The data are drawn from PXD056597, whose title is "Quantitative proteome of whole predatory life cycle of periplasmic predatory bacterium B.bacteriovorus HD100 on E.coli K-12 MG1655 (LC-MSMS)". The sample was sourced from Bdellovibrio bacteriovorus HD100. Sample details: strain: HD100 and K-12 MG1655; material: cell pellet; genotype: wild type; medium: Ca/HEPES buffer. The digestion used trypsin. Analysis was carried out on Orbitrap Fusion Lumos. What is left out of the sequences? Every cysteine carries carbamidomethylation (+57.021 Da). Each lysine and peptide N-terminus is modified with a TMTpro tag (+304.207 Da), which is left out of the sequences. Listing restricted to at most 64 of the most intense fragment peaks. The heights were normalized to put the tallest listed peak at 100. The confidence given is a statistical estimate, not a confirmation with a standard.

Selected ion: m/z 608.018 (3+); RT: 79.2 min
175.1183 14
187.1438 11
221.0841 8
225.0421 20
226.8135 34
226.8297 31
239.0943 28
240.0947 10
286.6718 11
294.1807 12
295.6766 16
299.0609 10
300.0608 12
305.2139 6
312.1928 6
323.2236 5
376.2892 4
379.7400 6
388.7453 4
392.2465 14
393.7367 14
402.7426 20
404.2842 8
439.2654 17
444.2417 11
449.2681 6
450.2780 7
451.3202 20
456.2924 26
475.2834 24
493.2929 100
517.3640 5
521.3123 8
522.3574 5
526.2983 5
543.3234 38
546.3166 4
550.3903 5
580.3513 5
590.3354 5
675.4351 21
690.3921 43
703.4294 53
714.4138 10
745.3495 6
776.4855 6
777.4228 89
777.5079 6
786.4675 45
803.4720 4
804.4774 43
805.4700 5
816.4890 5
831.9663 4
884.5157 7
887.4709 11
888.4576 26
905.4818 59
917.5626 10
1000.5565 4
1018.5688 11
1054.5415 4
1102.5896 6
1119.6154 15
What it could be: {"STPITLQSFSPALR": "99%"}
Calculated monoisotopic mass: 1821.0321 Da
Backbone bonds with an ion: 10 of 13
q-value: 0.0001
Protein match: FHA domain-containing protein (Bd0031, Q6MRP4)
Position in protein: 126-139
Order not fixed by the main ion series: P3-I4, P11-L13
Peak identities:
493.2929: b2
777.4228: y7
905.4818: y8
703.4294: b4
786.4675: b5-H2O
804.4774: b5
690.3921: y6
543.3234: y5
888.4576: y8-NH3
456.2924: y4
475.2834: b2-H2O
675.4351: a4
439.2654: y4-NH3
1119.6154: y10
175.1183: y1
392.2465: b1
294.1807: TPI-H2O internal
887.4709: y8-H2O
1018.5688: y9
444.2417: y8-H2O²⁺
917.5626: b6
312.1928: TPI internal
305.2139: tag ion
776.4855: a5
1102.5896: y10-NH3
526.2983: y5-NH3
1000.5565: y9-H2O